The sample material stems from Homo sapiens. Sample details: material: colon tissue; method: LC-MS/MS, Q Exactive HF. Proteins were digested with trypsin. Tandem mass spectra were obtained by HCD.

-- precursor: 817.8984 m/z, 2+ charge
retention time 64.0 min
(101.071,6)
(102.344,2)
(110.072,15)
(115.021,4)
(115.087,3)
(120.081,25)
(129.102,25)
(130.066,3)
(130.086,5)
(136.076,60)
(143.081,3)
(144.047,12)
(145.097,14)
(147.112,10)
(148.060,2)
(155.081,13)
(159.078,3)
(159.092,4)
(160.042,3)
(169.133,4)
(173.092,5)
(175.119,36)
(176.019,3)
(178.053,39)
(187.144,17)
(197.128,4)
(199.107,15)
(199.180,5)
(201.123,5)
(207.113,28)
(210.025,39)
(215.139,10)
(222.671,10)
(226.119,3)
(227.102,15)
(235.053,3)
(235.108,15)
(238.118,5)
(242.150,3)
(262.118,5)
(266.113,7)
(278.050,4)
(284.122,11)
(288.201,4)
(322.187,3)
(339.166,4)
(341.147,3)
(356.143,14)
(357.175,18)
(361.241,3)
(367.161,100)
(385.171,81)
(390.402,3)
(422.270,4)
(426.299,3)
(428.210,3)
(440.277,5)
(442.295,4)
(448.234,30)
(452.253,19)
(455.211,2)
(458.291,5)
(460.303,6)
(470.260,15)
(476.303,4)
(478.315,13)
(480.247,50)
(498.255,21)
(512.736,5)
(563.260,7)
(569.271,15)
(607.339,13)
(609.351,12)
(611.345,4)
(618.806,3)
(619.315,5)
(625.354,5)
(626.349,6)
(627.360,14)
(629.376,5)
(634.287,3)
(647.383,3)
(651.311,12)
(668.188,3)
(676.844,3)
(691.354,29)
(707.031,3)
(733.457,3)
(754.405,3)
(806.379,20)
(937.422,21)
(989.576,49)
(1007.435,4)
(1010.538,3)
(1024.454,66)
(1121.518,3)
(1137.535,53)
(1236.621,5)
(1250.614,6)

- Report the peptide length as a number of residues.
  It contains 14 residues.

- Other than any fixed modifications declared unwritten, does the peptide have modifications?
  Yes, it carries cyclisation to pyroglutamate on the N-terminus and carbamidomethylation on C12.

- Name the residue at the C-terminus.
  Arginine, symbol R.

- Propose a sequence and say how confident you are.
  [Gln->pyro-Glu]-QTATILSMDKDC[Carbamidomethyl]LR
Confidence in the match: 99%

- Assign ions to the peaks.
  b4-H2O 367.161
b4 385.171
y8 1024.454
y9 1137.535
b5-H2O 480.247
y1 175.119
y3 448.234
y5 691.354
y7 937.422
b5 498.255
y6 806.379
a4 357.175
internal-TI-CO 187.144
y9²⁺ 569.271
a5 470.260
internal-TA-CO 145.097
internal-TA-H2O 155.081
b3 284.122
internal-TI 215.139
y4 563.260
b3-H2O 266.113
y10 1250.614
immonium Q 101.071
internal-TA 173.092
internal-LS 201.123
y8²⁺ 512.736
internal-TI-H2O 197.128
y2 288.201
b6 611.345
y8-NH3 1007.435

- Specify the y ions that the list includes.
  y1, y2, y3, y4, y5, y6, y7, y8, y9 and y10.

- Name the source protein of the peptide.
  GTP-binding protein 1 (GTPBP1, O00178), residues 520 to 533.

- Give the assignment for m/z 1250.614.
  The peak at m/z 1250.614 is the ion y10, which here means the last 10 residues (ILSMDKDCLR), charge 1+.